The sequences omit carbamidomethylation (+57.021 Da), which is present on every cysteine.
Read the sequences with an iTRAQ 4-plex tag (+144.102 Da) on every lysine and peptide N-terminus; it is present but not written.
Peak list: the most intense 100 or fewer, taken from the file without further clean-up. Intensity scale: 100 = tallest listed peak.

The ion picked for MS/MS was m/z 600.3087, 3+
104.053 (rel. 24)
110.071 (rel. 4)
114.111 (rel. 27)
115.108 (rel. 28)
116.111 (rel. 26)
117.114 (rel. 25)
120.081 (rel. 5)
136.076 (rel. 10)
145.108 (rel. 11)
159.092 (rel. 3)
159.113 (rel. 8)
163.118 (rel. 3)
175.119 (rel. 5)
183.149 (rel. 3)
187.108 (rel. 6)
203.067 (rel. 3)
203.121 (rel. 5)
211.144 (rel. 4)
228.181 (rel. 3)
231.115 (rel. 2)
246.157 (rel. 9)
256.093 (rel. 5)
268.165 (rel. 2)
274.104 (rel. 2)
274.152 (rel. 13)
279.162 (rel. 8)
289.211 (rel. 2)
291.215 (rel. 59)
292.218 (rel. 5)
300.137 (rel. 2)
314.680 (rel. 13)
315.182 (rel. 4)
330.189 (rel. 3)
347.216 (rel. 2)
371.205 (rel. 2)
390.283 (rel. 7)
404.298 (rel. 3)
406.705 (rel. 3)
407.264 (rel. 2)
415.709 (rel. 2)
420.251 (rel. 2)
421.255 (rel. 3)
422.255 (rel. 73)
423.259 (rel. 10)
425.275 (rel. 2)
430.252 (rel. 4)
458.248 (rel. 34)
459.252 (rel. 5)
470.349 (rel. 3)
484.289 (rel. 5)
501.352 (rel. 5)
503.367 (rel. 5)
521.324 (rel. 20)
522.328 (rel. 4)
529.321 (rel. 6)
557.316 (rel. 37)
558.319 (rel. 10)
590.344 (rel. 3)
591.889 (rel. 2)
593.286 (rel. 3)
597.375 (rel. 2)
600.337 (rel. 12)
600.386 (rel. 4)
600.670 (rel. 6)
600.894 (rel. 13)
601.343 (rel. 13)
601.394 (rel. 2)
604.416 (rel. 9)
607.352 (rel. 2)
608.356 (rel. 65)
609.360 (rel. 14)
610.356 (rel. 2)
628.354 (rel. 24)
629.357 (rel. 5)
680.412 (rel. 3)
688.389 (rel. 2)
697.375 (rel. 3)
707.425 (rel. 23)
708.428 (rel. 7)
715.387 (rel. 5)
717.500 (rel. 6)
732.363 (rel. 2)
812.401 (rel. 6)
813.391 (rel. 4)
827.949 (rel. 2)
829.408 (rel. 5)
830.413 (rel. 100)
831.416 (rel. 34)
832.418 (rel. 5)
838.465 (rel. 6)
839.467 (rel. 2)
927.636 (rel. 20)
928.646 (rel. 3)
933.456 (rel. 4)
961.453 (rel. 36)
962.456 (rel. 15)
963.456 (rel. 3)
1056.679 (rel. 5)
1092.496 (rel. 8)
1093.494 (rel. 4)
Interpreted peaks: 291.215 = y1, 422.255 = y2, 521.324 = y3, 608.356 = y4, 707.425 = y5, 838.465 = y6, 330.189 = b2, 458.248 = b3, 557.316 = b4, 628.354 = b5, 715.387 = b6, 830.413 = b7, 961.453 = b8, 1092.496 = b9, 203.121 = y2-NH3++, 590.344 = y4-H2O, 697.375 = b6-H2O, 812.401 = b7-H2O, 813.391 = b7-NH3, 430.252 = a3, 529.321 = a4, 933.456 = a8, 159.113 = internal VS-CO, 187.108 = internal VS, 203.067 = internal SD, 231.115 = internal MV, 256.093 = internal ASD-H2O, 274.104 = internal ASD, 104.053 = immonium M, 145.108 = cleaved tag, 114.111 = reporter ion, 115.108 = reporter ion, 116.111 = reporter ion, 117.114 = reporter ion, 292.218 = y1 13C, 423.259 = y2 13C, 459.252 = b3 13C, 522.328 = y3 13C, 558.319 = b4 13C, 609.360 = y4 13C, 629.357 = b5 13C, 708.428 = y5 13C, 831.416 = b7 13C, 832.418 = b7 13C2, 839.467 = y6 13C, 962.456 = b8 13C, 963.456 = b8 13C2, 1093.494 = b9 13C
Possible sequences:
1) ANQVASDMMVSVMK (prob. 99%)
Precursor mass error: +0.7 ppm | Cleavages seen: 12 of 13 | Observed mass: 1797.904 Da | Order not shown by the fragments: A1-N2

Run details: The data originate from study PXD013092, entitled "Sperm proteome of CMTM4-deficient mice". Species of origin: Mus musculus. Experimental condition: material: sperm; itraq mix: Cmtm4 knockout and wild type. Cleavage enzyme: trypsin. The mass spectrometer used for acquisition was Q Exactive.